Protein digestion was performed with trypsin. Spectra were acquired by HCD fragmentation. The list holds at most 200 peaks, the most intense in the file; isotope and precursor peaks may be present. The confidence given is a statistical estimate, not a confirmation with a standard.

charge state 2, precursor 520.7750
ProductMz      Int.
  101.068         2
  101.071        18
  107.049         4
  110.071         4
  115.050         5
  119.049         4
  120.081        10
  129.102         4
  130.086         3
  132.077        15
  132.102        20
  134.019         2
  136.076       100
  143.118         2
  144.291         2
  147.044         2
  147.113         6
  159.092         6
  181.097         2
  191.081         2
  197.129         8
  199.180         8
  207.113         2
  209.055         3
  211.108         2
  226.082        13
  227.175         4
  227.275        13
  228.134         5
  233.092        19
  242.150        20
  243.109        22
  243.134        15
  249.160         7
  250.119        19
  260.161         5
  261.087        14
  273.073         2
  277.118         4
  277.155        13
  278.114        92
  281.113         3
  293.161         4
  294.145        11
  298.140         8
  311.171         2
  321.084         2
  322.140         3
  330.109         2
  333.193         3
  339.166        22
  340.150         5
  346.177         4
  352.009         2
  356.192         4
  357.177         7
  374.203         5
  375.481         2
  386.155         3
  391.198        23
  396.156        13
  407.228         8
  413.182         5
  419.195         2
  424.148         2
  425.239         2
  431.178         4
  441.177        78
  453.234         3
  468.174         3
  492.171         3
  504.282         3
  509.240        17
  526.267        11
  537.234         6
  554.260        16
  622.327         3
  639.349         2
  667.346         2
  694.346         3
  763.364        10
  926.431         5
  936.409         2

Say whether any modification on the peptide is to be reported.
No, none.

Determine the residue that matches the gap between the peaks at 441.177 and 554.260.
Gap of 113.083 observed, consistent with residue mass 113.084 for leucine or isoleucine (L/I).

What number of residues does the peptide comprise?
Number of residues: 8.

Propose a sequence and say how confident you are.
  YNYLINQL | secure, 99%

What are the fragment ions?
101.071 → Q immonium
132.102 → y1
136.076 → Y immonium
199.180 → int(LI-CO)
227.175 → int(LI)
228.134 → int(IN)
242.150 → y2-H2O
243.109 → int(NQ)
243.134 → y2-NH3
249.160 → int(YL-CO)
250.119 → a2
260.161 → y2
261.087 → b2-NH3
277.155 → int(YL)
278.114 → b2
356.192 → y3-H2O
357.177 → y3-NH3
374.203 → y3
391.198 → int(NYL)
413.182 → a3
424.148 → b3-NH3
441.177 → b3
504.282 → int(NYLI)
526.267 → a4
537.234 → b4-NH3
554.260 → b4
639.349 → a5
667.346 → b5

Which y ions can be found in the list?
y1, y2 and y3.